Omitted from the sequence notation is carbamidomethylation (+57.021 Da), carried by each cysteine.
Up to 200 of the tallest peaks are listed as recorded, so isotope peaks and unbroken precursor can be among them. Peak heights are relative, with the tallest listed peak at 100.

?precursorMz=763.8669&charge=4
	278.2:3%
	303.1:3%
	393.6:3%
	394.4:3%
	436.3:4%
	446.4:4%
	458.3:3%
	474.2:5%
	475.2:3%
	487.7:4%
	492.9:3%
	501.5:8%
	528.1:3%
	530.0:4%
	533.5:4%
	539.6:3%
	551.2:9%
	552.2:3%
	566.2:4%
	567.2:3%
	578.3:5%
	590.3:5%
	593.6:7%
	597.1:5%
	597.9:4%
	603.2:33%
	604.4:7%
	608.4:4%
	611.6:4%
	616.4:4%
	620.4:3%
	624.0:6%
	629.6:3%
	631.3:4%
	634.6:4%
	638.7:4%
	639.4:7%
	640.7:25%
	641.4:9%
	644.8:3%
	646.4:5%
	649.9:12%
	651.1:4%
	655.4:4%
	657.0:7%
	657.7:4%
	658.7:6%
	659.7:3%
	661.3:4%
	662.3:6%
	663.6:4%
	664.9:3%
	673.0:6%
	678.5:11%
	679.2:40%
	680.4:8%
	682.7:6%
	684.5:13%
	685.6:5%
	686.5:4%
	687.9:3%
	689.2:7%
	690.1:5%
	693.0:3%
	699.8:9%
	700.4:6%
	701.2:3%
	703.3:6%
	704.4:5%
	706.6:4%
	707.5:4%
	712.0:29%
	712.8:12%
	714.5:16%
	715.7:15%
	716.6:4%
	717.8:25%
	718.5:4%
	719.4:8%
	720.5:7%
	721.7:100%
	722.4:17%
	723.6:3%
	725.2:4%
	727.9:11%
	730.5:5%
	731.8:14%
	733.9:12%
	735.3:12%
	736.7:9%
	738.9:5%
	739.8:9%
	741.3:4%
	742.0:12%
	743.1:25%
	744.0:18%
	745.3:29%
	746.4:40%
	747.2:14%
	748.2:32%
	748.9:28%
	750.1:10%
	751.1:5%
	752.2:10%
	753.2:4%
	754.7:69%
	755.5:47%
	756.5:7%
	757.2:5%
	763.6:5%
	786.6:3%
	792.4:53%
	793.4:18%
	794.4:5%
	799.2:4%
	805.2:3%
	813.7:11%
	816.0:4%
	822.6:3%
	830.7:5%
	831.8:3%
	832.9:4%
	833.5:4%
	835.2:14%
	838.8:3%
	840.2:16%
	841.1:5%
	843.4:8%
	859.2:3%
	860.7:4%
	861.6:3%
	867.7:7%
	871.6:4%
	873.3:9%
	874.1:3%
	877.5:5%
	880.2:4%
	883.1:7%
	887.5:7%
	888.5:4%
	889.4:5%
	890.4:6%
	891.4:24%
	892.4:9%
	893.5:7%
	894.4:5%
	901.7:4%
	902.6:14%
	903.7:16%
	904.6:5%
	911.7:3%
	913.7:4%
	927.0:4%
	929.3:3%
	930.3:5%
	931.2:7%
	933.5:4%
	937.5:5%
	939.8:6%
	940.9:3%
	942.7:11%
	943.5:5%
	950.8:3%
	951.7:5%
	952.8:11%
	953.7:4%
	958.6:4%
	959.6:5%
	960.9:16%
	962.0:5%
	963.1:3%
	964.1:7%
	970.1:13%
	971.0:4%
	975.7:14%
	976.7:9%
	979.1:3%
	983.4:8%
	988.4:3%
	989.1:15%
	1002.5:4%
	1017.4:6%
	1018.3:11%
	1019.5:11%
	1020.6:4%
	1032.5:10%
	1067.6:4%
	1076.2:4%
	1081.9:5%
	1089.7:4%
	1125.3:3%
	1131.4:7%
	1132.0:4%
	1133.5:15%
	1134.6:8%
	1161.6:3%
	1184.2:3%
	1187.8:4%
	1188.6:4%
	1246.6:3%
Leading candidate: KVM(ox)VIVTDGESHDNHQLNQVIQDCEK (confident, 99%)
PTMs: oxidation on M3
Formula: C126H206N38O46S2
Theoretical neutral mass: 3051.4390 Da
Intensity explained: 30%
Protein match: Integrin alpha-1 (ITGA1, F6SHD8)
Taxon: Equus caballus
Residues the ladder does not order: V2-V4, I5-D8, E10-D13, N14-H15, N18-Q19, C24-K26
What each peak is: 436.3 y3, 551.2 y4, 679.2 y5, 792.4 y6, 891.4 y7, 1246.6 y10, 813.7 y13^2, 717.8 y18^3, 975.7 y25^3, 474.2 b4, 902.6 b8, 959.6 b9, 714.5 b13^2, 840.2 b15^2, 603.2 b16^3, 960.9 b17^2, 721.7 b19^3, 754.7 b20^3, 873.3 y7-H2O or b23^3, 942.7 y24^3 or b9-NH3, 1133.5 y9 or y19^2, 552.2 y4+i, 793.4 y6+i, 892.4 y7+i

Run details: Sample from Equus caballus. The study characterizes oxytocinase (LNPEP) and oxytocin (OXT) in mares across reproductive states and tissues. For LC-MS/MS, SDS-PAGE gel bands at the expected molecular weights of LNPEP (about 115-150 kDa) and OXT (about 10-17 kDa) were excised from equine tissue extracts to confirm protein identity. Peptides were generated by digestion with trypsin. These spectra were measured on Orbitrap Fusion. Expect fragment mass errors of up to 0.5 m/z.